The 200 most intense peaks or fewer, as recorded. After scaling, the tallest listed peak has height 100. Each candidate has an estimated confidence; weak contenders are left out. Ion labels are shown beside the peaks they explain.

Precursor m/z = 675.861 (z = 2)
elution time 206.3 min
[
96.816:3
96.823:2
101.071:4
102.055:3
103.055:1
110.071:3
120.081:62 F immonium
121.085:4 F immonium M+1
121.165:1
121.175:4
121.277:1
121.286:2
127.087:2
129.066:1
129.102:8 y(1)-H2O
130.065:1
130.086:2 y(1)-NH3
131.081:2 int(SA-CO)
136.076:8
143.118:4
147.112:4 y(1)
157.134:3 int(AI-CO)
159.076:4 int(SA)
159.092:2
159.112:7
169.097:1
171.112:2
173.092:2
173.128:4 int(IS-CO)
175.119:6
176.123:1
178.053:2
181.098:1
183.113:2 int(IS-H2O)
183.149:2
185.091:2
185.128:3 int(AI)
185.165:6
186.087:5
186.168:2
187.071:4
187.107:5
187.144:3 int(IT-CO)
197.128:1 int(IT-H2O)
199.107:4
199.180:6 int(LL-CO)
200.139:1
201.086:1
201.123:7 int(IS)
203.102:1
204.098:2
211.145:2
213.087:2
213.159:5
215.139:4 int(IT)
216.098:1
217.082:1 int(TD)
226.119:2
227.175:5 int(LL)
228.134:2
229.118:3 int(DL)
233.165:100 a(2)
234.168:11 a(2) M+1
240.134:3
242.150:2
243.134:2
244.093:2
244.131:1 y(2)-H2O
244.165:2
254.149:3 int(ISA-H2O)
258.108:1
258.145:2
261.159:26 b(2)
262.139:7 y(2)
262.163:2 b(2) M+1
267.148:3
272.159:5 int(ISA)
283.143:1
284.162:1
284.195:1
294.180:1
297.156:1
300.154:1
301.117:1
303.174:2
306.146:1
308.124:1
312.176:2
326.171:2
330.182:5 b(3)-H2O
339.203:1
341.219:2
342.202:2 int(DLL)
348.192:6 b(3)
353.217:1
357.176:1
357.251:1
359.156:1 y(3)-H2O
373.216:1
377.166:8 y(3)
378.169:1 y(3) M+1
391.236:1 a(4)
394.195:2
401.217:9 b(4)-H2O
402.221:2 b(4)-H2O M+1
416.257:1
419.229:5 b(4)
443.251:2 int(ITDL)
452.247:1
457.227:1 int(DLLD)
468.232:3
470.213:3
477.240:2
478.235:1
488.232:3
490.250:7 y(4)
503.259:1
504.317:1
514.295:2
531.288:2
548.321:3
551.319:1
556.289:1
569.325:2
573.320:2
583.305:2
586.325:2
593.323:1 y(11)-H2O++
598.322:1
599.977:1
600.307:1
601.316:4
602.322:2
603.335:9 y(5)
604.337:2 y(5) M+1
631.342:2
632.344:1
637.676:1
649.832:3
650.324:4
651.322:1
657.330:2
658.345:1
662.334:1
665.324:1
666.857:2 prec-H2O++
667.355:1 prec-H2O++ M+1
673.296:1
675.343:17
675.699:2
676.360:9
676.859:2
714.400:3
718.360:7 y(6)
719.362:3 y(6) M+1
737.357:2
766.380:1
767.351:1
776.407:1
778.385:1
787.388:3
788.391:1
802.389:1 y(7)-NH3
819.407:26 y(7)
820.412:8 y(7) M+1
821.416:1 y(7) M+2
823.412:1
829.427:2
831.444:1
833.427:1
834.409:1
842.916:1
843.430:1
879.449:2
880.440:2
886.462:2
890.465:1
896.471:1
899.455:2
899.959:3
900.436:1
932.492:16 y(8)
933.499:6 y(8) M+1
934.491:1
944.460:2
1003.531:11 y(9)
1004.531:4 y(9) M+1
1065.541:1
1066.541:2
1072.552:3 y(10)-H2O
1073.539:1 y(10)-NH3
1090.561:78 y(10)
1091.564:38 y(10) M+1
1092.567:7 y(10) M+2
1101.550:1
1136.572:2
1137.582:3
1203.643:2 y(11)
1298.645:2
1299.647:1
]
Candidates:
* FISAITDLLDDK, probability 0.99
Modifications: none; Formula: C61H99N13O21; Explained intensity: 67%; Bond coverage: 11 of 11; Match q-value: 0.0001; Measured neutral mass: 1349.707 Da; Residues the ladder does not order: none

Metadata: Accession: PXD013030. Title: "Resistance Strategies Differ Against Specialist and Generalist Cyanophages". The sample: organism: Synechococcus; treatment: uninfected. The proteins were cleaved with trypsin. For these measurements the instrument was Q Exactive and fragmentation was done by HCD.